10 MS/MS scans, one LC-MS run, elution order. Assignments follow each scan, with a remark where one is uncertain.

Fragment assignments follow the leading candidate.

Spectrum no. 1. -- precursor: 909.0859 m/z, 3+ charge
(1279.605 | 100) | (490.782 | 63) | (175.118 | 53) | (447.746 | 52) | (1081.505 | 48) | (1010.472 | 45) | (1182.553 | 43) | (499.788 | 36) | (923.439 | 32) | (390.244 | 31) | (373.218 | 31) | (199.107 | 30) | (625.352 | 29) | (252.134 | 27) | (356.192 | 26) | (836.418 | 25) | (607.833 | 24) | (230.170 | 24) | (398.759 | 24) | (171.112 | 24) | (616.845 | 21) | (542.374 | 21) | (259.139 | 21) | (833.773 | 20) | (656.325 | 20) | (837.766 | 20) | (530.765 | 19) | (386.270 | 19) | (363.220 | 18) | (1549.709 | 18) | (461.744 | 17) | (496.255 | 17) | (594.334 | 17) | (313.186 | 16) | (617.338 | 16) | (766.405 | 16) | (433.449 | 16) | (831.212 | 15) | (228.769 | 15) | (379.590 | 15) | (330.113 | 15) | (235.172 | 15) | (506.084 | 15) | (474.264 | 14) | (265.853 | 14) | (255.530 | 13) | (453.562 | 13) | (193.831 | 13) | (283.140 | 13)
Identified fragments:
y1: 175.118
y3: 373.218
y4: 474.264
y8: 836.418
y9: 923.439
y10: 1010.472
y11: 1081.505
y12: 1182.553
y13: 1279.605
b1: 386.270
b2: 542.374
b5++: 461.744
y2-NH3: 259.139
y3-NH3: 356.192
b4-H3PO4++: 363.220
b6-H2O++: 496.255
b7-H3PO4++: 499.788
int(PT-CO): 171.112
int(PT): 199.107
intact tag: 230.170
Peptide: [TMT6plex]-RRS[Phospho]NVSSPAT[Phospho]PTASSSSSTTPTR isolated at M+1
Probability correct: 75%
Also possible: [TMT6plex]-RRS[Phospho]NVS[Phospho]SPATPTASSSSSTTPTR isolated at M+1 (confidence 15%); [TMT6plex]-RRSNVSS[Phospho]PAT[Phospho]PTASSSSSTTPTR isolated at M+1 (confidence 5%)
The peaks do not settle the modification site.
Protein match: TP53-binding protein 1 (TP53BP1, Q12888) | Protein's organism: Homo sapiens | Measured neutral mass: 2724.236 Da (M+1 peak)

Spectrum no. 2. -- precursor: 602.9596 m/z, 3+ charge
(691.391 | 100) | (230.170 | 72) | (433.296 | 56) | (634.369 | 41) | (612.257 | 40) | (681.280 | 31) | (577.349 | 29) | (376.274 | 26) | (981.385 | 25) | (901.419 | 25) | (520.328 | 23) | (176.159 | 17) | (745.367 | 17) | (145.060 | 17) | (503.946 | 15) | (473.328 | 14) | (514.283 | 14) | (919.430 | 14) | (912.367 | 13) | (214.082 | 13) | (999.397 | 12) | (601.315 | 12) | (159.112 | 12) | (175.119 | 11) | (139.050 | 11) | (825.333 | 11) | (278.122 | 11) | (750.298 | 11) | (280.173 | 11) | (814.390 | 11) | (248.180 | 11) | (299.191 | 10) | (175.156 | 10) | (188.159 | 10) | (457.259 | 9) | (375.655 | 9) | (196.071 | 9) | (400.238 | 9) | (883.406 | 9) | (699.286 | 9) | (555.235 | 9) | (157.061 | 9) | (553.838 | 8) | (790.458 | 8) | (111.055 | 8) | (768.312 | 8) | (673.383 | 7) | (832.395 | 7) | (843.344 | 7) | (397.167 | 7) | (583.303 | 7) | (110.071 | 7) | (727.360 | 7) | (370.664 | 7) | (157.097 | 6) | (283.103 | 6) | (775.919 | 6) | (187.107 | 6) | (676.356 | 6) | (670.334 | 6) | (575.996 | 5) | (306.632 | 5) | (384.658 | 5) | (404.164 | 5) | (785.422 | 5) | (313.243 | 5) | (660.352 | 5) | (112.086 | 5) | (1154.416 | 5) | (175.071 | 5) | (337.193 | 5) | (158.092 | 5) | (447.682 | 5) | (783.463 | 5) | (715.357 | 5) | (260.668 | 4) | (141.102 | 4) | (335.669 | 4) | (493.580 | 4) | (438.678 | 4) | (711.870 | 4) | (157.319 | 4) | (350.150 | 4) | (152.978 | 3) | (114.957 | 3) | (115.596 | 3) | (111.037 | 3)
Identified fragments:
y1: 376.274
y2: 433.296
y3: 520.328
y3++: 260.668
y4: 577.349
y5: 634.369
y6: 691.391
y7: 790.458
b1: 397.167
b3: 555.235
b4: 612.257
b5: 699.286
b7: 843.344
y4-H2O++: 280.173
y6-H2O: 673.383
y6-H2O++: 337.193
b2-H3PO4: 400.238
b3-H3PO4: 457.259
b4-H3PO4: 514.283
b5-H3PO4: 601.315
b5-H2O: 681.280
b6-H2O: 768.312
b7-H3PO4: 745.367
b7-H2O: 825.333
b8-H3PO4: 832.395
b8-H2O: 912.367
b9-H3PO4: 919.430
b9-H2O: 999.397
int(GS): 145.060
int(SS-H2O): 157.061
int(VG): 157.097
int(SV-CO): 159.112
int(SS): 175.071
int(SV): 187.107
intact tag: 230.170
Peptide: [TMT6plex]-S[Phospho]TGGSSGSSVGGGSGK[TMT6plex]
Probability correct: 95%
Modifications: a TMT 6/10/11-plex tag on the N-terminus, phosphorylation on S1 and a TMT 6/10/11-plex tag on K16 | Error: +0.4 ppm | Bonds covered: 12 of 15 | Protein match: ELKS/Rab6-interacting/CAST family member 1 (ERC1, Q8IUD2) | Protein's organism: Homo sapiens | Measured neutral mass: 1805.857 Da

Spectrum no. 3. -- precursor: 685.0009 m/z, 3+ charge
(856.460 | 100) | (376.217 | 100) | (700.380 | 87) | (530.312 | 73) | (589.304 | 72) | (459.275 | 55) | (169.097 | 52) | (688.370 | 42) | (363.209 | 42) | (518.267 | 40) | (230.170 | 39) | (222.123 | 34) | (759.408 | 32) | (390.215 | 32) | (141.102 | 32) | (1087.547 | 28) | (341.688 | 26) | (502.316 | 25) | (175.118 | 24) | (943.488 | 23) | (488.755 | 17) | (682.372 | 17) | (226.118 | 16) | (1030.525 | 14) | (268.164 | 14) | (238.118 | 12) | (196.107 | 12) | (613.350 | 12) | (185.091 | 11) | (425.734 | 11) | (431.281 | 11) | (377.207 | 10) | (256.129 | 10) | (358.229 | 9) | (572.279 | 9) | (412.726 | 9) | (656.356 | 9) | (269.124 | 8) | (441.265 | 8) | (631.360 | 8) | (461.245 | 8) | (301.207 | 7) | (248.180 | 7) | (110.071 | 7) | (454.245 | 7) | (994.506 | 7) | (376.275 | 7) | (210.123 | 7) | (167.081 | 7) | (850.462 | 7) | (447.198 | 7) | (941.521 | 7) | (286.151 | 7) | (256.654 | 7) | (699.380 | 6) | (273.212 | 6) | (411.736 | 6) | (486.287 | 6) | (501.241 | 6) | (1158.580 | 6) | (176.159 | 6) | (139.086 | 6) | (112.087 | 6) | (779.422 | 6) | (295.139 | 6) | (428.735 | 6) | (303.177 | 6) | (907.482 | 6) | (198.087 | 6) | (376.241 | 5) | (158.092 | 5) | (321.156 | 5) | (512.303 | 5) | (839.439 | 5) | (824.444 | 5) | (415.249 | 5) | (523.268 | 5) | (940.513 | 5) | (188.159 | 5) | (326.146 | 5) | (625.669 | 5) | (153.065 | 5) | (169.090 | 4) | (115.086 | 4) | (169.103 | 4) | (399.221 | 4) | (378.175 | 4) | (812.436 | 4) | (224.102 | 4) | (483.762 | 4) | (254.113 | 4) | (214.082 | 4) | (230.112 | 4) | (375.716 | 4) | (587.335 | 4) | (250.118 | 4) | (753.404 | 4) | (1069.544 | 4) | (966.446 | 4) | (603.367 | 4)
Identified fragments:
y1: 175.118
y2: 303.177
y4: 461.245
y5: 518.267
y6: 589.304
y7: 688.370
y8: 759.408
y9: 856.460
y9++: 428.735
y10: 943.488
y11: 1030.525
y12: 1087.547
y13: 1158.580
b1: 301.207
b2: 358.229
b3: 459.275
b4: 530.312
b5: 631.360
b8: 966.446
y1-NH3: 158.092
y2-NH3: 286.151
y4-H2O++: 222.123
y5-NH3: 501.241
y6-NH3: 572.279
y9-NH3: 839.439
y12-H2O: 1069.544
b3-H2O: 441.265
b4-H2O: 512.303
b5-H2O: 613.350
b6-H3PO4: 700.380
a1: 273.212
a3: 431.281
a4: 502.316
a5: 603.367
int(PA-CO): 141.102
int(SP-H2O): 167.081
int(PA): 169.097
int(SP): 185.091
int(PAG): 226.118
int(TQ): 230.112
int(SPA-H2O): 238.118
int(SPA): 256.129
int(PAV): 268.164
R-NH3 immonium: 112.087
intact tag: 230.170
Peptide: [TMT6plex]-AGTATS[Phospho]PAGSSPAVAGGTQR
Probability correct: 98%
Modifications: a TMT 6/10/11-plex tag on the N-terminus and phosphorylation on S6 | Error: -1.5 ppm | Bonds covered: 17 of 19 | Protein match: Treacle protein (TCOF1, Q13428) | Protein's organism: Homo sapiens | Measured neutral mass: 2051.981 Da

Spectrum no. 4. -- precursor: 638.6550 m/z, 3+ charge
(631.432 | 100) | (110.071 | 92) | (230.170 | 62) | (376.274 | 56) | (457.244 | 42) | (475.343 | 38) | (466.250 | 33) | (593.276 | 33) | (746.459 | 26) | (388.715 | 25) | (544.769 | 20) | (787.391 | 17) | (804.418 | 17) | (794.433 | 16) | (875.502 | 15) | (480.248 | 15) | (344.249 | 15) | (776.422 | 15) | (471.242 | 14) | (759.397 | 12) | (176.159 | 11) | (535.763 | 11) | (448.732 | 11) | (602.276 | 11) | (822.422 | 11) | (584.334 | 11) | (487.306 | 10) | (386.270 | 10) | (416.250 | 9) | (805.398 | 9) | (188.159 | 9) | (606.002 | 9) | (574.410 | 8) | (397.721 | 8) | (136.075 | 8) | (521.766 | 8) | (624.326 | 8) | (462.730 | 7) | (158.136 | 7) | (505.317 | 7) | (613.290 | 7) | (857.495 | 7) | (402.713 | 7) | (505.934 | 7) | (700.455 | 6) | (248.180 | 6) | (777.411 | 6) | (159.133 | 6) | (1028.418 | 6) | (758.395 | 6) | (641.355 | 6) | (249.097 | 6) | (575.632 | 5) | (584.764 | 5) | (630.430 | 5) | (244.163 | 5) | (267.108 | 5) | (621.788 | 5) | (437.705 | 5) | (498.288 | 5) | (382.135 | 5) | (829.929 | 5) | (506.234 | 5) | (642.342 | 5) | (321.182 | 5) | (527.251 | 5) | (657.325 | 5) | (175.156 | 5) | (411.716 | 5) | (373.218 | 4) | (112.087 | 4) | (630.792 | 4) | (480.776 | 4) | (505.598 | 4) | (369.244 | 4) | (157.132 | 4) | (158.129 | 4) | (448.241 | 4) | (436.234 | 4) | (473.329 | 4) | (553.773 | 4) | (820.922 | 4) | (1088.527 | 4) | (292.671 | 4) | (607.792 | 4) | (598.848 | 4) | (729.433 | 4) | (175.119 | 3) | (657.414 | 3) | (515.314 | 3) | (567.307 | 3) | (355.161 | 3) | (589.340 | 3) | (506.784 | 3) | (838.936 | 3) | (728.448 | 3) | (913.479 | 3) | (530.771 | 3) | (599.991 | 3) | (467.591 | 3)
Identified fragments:
y1: 376.274
y2: 475.343
y3: 574.410
y4: 631.432
b1: 386.270
b2: 515.314
y5-NH3: 728.448
y6-NH3: 857.495
b2-NH3: 498.288
b3-H3PO4: 584.334
b3-H3PO4++: 292.671
b4-H3PO4: 641.355
b4-H3PO4++: 321.182
b5-H3PO4: 804.418
b5-H3PO4++: 402.713
b6-H3PO4++: 471.242
b7-H3PO4++: 535.763
H immonium: 110.071
R-NH3 immonium: 112.087
Y immonium: 136.075
intact tag: 230.170
Peptide: [TMT6plex]-RES[Phospho]GYHENGVVK[TMT6plex] isolated at M+1
Probability correct: 50%
Also possible: [TMT6plex]-RESGY[Phospho]HEN[Deamidated]GVVK[TMT6plex] (confidence 30%)
Protein match: Translocating chain-associated membrane protein 2 (TRAM2, Q15035) | Protein's organism: Homo sapiens | Measured neutral mass: 1912.943 Da (M+1 peak)

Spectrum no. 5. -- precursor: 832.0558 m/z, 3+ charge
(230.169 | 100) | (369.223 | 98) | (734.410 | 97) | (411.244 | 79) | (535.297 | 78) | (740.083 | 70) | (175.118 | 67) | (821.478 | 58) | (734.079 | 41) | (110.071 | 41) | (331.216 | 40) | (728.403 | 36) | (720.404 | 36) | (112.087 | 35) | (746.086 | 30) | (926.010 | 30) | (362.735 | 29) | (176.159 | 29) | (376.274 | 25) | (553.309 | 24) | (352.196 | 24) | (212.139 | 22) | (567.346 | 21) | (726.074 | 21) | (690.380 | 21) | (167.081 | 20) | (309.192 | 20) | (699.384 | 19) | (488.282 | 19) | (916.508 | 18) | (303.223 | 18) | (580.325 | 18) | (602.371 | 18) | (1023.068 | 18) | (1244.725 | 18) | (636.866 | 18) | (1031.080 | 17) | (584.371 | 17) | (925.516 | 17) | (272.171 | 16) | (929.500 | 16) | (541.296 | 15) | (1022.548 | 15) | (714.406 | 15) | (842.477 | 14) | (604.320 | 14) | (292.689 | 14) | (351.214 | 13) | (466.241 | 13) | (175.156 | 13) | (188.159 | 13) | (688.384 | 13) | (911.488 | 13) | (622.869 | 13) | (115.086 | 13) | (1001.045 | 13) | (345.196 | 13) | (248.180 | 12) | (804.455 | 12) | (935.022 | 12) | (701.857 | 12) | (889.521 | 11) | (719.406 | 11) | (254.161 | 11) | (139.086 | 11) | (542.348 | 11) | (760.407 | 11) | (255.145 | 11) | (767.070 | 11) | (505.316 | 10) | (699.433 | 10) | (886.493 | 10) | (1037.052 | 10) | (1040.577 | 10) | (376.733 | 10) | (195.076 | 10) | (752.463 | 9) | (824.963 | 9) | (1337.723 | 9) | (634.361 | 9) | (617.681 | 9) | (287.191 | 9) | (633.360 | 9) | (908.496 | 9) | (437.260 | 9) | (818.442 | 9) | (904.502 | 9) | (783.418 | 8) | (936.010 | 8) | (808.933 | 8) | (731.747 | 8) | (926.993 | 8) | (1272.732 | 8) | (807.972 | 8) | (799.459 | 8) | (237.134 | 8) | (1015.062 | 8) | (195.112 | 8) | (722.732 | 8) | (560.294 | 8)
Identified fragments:
y1: 175.118
y2: 272.171
y3: 369.223
b1: 331.216
b3: 584.371
b3++: 292.689
b5: 752.463
b5++: 376.733
y2-H2O: 254.161
y2-NH3: 255.145
y3-H2O: 351.214
y3-NH3: 352.196
y5-H3PO4: 535.297
b3-NH3: 567.346
b6-H3PO4: 821.478
b6-H3PO4++: 411.244
b8-H3PO4++: 488.282
b10-H3PO4++: 580.325
b11-H3PO4: 1272.732
b11-H3PO4++: 636.866
a1: 303.223
R-NH3 immonium: 112.087
intact tag: 230.169
Peptide: [TMT6plex]-TPRPAS[Phospho]PGPSLPARS[Phospho]PS[Phospho]PPR
Probability correct: 98%
Modifications: a TMT 6/10/11-plex tag on the N-terminus, phosphorylation on S6, phosphorylation on S15 and phosphorylation on S17 | Error: -3.2 ppm | Bonds covered: 6 of 19 | Protein match: MICAL-like protein 2 (MICALL2, Q8IY33) | Protein's organism: Homo sapiens | Measured neutral mass: 2493.146 Da

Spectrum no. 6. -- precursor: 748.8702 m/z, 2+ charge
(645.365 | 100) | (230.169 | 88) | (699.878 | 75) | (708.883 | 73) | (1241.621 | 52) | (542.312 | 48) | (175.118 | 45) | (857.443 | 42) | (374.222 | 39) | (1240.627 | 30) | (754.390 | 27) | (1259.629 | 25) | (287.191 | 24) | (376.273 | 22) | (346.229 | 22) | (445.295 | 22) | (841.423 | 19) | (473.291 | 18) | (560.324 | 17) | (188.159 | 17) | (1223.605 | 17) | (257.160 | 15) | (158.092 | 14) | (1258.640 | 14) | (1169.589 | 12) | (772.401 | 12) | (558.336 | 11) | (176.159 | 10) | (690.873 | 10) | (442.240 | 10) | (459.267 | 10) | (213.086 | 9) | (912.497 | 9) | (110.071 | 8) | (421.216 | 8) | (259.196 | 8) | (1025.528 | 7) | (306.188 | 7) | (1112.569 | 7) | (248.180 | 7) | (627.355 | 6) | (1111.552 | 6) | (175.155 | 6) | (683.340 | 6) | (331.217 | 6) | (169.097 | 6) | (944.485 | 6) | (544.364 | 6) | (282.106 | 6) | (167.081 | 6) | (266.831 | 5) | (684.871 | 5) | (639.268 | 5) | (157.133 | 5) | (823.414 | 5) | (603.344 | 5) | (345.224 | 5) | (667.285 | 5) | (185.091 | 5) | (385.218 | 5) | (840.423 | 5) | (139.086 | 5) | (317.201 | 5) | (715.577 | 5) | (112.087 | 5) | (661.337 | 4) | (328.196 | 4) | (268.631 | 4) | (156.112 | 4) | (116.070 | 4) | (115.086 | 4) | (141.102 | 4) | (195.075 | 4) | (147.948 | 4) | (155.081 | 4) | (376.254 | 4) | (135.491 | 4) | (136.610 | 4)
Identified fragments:
y1: 175.118
y3: 345.224
y5: 459.267
y6: 558.336
y7: 645.365
y9: 857.443
b1: 287.191
b2: 374.222
b3: 473.291
y1-NH3: 158.092
y3-NH3: 328.196
y4-NH3: 385.218
y5-NH3: 442.240
y7-H2O: 627.355
y9-NH3: 840.423
y11-H3PO4: 1025.528
y12-H3PO4: 1112.569
b4-H3PO4: 542.312
b6-H3PO4: 754.390
b7-H3PO4: 841.423
b11-H3PO4: 1111.552
a1: 259.196
a2: 346.229
a3: 445.295
p-H3PO4++: 699.878
int(PD-CO): 185.091
int(PD): 213.086
R-NH3 immonium: 112.087
intact tag: 230.169
Peptide: [TMT6plex]-GSVS[Phospho]PDSVGGGLR
Probability correct: 99%
Modifications: a TMT 6/10/11-plex tag on the N-terminus and phosphorylation on S4 | Error: +1.6 ppm | Bonds covered: 9 of 12 | Protein match: Tensin-3 (TNS3, Q68CZ2) | Protein's organism: Homo sapiens | Measured neutral mass: 1495.726 Da

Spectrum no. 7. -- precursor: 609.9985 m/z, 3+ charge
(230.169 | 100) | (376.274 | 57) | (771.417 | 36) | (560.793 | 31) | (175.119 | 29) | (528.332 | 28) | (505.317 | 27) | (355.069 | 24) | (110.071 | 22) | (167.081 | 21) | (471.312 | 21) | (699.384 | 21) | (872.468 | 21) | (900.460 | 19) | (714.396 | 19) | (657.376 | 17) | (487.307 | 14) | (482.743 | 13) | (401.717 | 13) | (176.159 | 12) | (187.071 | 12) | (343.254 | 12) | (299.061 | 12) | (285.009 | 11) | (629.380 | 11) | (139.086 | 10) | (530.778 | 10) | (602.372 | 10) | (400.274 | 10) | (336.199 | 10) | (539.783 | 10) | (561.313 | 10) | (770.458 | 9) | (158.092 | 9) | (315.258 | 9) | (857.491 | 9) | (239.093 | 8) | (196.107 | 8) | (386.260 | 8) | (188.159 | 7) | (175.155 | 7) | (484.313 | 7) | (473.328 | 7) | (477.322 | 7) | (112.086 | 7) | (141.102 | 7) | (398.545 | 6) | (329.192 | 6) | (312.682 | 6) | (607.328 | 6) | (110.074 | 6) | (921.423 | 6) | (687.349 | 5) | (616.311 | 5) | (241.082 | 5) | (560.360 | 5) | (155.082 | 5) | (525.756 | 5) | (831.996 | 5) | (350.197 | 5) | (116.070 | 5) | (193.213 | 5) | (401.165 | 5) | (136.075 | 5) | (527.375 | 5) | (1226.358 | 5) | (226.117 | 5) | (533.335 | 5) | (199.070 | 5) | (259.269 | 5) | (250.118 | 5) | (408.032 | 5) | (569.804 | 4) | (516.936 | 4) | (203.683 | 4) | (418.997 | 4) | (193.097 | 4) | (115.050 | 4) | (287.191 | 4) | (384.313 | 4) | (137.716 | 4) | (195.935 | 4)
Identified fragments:
y1: 376.274
y2: 505.317
y3: 602.372
y4++: 336.199
y5: 770.458
y6: 857.491
b1: 343.254
b2: 400.274
b3: 471.312
b4: 528.332
b5: 657.376
b6: 714.396
b7: 771.417
b8: 900.460
y2-H2O: 487.307
a1: 315.258
a5: 629.380
a8: 872.468
intact tag: 230.169
Peptide: [TMT6plex]-LGAGEGGEASVS[Dehydrated]PEK[TMT6plex]
Probability correct: 85%
Modifications: a TMT 6/10/11-plex tag on the N-terminus, dehydration on S12 and a TMT 6/10/11-plex tag on K15 | Error: -2.4 ppm | Bonds covered: 14 of 14 | Protein match: Treacle protein (TCOF1, Q13428) | Protein's organism: Homo sapiens | Measured neutral mass: 1826.974 Da

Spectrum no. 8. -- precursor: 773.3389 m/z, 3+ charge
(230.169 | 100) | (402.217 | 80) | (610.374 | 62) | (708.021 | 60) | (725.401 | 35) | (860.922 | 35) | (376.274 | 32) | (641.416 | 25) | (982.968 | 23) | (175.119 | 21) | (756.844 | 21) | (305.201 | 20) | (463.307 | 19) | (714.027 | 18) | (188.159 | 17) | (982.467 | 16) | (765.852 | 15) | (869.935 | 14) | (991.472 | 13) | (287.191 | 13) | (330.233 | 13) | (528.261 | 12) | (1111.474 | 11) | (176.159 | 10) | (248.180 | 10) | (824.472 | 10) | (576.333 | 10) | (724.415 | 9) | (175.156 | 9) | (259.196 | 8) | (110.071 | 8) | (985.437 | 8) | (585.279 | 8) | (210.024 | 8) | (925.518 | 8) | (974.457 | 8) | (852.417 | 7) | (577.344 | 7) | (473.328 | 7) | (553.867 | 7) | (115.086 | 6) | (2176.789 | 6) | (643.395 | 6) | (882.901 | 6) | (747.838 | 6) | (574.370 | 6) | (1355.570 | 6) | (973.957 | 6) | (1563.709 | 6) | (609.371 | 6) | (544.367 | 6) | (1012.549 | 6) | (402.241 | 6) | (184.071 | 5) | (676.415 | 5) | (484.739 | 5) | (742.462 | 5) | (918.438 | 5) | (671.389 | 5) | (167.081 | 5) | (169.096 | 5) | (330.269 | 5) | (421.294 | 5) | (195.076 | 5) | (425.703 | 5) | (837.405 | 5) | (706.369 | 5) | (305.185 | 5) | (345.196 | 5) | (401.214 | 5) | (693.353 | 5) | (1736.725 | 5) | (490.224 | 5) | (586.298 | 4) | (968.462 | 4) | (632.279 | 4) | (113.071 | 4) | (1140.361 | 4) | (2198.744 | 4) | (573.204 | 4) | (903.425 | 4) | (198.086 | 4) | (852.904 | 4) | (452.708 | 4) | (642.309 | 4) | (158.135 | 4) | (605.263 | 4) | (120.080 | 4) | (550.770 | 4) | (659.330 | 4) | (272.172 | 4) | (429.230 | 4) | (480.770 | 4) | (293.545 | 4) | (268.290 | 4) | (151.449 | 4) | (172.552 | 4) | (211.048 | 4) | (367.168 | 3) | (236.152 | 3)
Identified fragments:
y1: 376.274
y2: 463.307
y3: 610.374
y4: 725.401
y5: 824.472
y6: 925.518
y7: 1012.549
y10++: 706.369
b1: 287.191
b2: 402.217
b4-H3PO4: 528.261
b5-H3PO4: 585.279
b6-H3PO4: 642.309
a1: 259.196
F immonium: 120.080
intact tag: 230.169
Peptide: [TMT6plex]-GN[Deamidated]GS[Phospho]GGS[Phospho]RENSTVDFSK[TMT6plex]
Probability correct: 90%
Modifications: a TMT 6/10/11-plex tag on the N-terminus, deamidation on N2, phosphorylation on S4, phosphorylation on S7 and a TMT 6/10/11-plex tag on K17 | Error: -3.5 ppm | Bonds covered: 10 of 16 | Protein match: Sodium bicarbonate cotransporter 3 (SLC4A7, Q9Y6M7) | Protein's organism: Homo sapiens | Measured neutral mass: 2316.995 Da

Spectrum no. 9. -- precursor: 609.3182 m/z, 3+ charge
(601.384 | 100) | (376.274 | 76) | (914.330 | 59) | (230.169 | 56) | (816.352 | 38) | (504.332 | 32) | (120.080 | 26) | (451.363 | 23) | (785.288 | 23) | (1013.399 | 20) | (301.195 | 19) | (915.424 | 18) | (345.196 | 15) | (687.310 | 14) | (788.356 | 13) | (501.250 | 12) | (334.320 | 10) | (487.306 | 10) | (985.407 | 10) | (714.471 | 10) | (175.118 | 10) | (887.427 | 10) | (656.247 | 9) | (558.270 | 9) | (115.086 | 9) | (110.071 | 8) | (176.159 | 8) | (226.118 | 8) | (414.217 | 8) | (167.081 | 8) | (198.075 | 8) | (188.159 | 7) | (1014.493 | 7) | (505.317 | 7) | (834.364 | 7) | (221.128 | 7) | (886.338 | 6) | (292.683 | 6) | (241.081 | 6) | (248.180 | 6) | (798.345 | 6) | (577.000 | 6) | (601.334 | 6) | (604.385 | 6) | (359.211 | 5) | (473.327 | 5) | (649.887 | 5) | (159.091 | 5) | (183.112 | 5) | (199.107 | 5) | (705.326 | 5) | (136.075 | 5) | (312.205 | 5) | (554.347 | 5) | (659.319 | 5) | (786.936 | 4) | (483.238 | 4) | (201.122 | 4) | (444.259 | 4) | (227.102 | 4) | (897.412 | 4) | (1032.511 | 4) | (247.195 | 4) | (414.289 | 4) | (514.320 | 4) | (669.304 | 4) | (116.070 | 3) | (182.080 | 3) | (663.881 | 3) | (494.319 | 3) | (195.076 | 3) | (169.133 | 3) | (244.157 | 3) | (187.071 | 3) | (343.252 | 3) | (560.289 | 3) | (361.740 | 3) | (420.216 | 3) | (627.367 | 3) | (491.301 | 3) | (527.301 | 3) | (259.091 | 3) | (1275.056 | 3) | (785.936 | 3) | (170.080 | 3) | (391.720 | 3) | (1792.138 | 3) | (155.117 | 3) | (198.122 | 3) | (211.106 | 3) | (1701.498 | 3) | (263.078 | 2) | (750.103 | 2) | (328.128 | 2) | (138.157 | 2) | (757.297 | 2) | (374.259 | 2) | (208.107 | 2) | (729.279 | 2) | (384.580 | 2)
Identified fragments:
y1: 376.274
y2: 504.332
y3: 601.384
y3++: 301.195
y4: 714.471
b1: 345.196
b4: 656.247
b5: 785.288
b6: 914.330
b7: 1013.399
y2-NH3: 487.306
y2-NH3++: 244.157
y3-NH3++: 292.683
b2-H3PO4: 414.217
b3-H3PO4: 501.250
b4-H3PO4: 558.270
b5-H3PO4: 687.310
b6-H3PO4: 816.352
b7-H3PO4: 915.424
b8-H3PO4: 1014.493
a5: 757.297
a6: 886.338
a7: 985.407
int(GE): 187.071
int(PQ-CO): 198.122
int(PQ): 226.118
int(EE-H2O): 241.081
int(EE): 259.091
intact tag: 230.169
Peptide: [TMT6plex]-DS[Phospho]SGEEVVIPQK[TMT6plex]
Probability correct: 70%
Also possible: [TMT6plex]-DSS[Phospho]GEEVVIPQK[TMT6plex] (confidence 25%)
The peaks do not settle the modification site.
Protein match: Nucleolin (NCL, P19338) | Protein's organism: Homo sapiens | Measured neutral mass: 1824.933 Da

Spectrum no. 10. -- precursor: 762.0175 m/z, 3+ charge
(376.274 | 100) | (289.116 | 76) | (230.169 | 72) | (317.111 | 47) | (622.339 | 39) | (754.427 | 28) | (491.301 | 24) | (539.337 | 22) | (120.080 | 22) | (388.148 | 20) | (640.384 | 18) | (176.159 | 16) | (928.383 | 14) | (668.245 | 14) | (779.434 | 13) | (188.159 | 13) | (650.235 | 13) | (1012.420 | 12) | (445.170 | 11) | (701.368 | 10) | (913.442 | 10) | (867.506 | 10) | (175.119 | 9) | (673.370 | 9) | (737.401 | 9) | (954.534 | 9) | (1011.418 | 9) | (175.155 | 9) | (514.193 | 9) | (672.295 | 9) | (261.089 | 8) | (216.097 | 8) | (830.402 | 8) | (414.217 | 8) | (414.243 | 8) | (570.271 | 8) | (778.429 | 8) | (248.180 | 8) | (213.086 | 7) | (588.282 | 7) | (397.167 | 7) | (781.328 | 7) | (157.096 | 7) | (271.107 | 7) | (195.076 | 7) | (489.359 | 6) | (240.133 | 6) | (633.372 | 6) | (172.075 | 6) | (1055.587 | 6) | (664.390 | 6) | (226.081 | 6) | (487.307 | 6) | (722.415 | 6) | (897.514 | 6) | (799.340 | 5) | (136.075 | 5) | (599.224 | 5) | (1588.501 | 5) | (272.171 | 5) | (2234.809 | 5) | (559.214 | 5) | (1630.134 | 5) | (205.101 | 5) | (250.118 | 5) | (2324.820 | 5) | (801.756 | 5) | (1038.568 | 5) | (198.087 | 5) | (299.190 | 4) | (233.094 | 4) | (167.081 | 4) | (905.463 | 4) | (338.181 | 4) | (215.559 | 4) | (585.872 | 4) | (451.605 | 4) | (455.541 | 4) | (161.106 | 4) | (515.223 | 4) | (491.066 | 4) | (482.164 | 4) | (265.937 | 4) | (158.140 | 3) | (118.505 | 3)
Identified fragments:
y1: 376.274
y2: 491.301
y3: 622.339
y5: 778.429
b1: 397.167
b3: 599.224
b5: 799.340
b6: 928.383
b2-H3PO4: 414.217
b4-H3PO4: 588.282
b4-H2O: 668.245
b5-H3PO4: 701.368
b5-H2O: 781.328
b6-H3PO4: 830.402
b7-H2O: 1011.418
intact tag: 230.169
y5 isotope: 779.434
b7-H2O isotope: 1012.420
Peptide: [TMT6plex]-S[Phospho]DSSLETMENTGVMDK[TMT6plex] isolated at M+2
Probability correct: 50%
Also possible: [TMT6plex]-S[Phospho]DSSLETMEN[Deamidated]TGVMDK[TMT6plex] isolated at M+1 (confidence 45%)
Deamidation and a 13C precursor both add about 1 Da.
Protein match: Phosphatidylinositide phosphatase SAC2 (INPP5F, Q9Y2H2) | Protein's organism: Homo sapiens | Measured neutral mass: 2283.031 Da (M+2 peak)

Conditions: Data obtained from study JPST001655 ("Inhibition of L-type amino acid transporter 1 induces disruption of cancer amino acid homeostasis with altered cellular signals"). The biological material was derived from Homo sapiens. Conditions of this sample: material: biliary tract cancer cells; strain: KKU-055; time: 30 min; extract: Fe(III)-IMAC phosphopeptide enrichment. Proteins were cut into peptides with trypsin. Acquisition was done on Q Exactive.